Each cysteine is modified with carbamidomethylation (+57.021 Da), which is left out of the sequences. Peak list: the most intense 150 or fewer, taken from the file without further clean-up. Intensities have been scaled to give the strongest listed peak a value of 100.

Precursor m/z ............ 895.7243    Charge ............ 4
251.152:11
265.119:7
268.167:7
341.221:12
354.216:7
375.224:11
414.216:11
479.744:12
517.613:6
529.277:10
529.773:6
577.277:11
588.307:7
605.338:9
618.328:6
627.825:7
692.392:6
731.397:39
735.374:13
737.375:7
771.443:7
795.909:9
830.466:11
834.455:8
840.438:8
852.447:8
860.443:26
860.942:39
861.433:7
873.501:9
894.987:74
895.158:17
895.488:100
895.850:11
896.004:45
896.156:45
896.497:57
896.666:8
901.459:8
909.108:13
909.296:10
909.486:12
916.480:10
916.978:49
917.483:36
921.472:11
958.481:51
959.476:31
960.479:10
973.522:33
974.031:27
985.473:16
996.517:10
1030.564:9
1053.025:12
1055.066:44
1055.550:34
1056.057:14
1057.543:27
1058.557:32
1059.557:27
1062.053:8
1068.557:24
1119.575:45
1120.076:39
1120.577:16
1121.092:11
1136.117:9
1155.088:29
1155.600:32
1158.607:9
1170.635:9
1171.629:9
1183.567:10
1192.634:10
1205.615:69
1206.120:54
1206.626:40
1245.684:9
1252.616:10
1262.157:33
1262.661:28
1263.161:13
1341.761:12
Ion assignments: 375.22 [y3], 605.34 [y5], 1158.61 [y10], 731.40 [y12²⁺], 795.91 [y13²⁺], 860.44 [y14²⁺], 916.98 [y15²⁺], 973.52 [y16²⁺], 1055.07 [y17²⁺], 1119.58 [y18²⁺], 1155.09 [y19²⁺], 1205.62 [y20²⁺], 1262.16 [y21²⁺], 251.15 [b2], 414.22 [b3], 577.28 [b4], 901.46 [b7], 958.48 [b8], 479.74 [b8²⁺], 1057.54 [b9], 529.28 [b9²⁺], 1170.64 [b10], 840.44 [b21³⁺], 916.48 [b23³⁺], 588.31 [y5-NH3], 627.83 [b11-NH3²⁺], 529.77 [b9²⁺ M+1], 860.94 [y14²⁺ M+1], 917.48 [y15²⁺ M+1], 959.48 [b8 M+1], 960.48 [b8 M+2], 974.03 [y16²⁺ M+1], 1120.08 [y18²⁺ M+1], 1120.58 [y18²⁺ M+2], 1171.63 [b10 M+1], 1206.12 [y20²⁺ M+1], 1206.63 [y20²⁺ M+2], 1262.66 [y21²⁺ M+1], 1263.16 [y21²⁺ M+2]
Possible sequences: {"LHYYPLNGVLTAEYLLEEFRPDLIDMVLDK": "fairly high"}
Mods: none
Elemental formula: C167H255N37O48S
Matched intensity: 53%
Protein: Insulin-degrading enzyme (Ide, Q9JHR7)
Protein's organism: Mus musculus
Neutral mass: 3578.868 Da

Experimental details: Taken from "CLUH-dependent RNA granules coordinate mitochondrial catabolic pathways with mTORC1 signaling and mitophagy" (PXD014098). Organism: Mus musculus. Sample conditions: material: primary hepatocytes; genotype: liver-specific Cluh knockout. Protein digestion was performed with trypsin. Instrument used: Q Exactive. Fragmentation used: HCD.